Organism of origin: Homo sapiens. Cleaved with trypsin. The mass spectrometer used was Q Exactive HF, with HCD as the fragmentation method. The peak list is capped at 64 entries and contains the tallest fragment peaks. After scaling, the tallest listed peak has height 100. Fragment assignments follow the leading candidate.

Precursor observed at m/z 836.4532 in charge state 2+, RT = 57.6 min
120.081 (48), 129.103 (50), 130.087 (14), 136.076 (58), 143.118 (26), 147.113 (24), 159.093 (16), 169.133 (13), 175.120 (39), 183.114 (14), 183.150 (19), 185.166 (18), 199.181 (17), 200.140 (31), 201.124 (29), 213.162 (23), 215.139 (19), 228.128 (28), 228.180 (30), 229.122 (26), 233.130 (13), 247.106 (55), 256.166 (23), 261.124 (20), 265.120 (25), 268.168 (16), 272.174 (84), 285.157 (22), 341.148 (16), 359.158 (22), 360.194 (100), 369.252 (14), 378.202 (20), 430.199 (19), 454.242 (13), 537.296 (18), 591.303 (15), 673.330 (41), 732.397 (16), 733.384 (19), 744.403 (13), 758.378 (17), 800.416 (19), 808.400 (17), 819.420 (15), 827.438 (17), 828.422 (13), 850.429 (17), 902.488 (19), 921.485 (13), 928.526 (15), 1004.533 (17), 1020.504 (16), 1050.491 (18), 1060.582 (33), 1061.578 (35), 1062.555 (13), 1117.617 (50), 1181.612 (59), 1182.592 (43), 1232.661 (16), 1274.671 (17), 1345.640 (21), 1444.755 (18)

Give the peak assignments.
129.10 y_1-H2O; 130.09 y_1-NH3; 136.08 Imm-Y; 147.11 y_1; 247.11 b_2-H2O; 265.12 b_2; 360.19 b_3-H2O; 378.20 b_3; 591.30 y_9++; 733.38 b_6-H2O; 744.40 y_6-CH4SO; 808.40 y_6; 827.44 precursor-H2O++; 921.49 y_7; 1181.61 y_9

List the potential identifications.
YTLLPYLYTLM[+15.9949]HK 0.99

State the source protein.
Probable maltase-glucoamylase 2 (MGAM2, Q2M2H8), residues 1567 to 1579 (other genes whose proteins hold it: 1).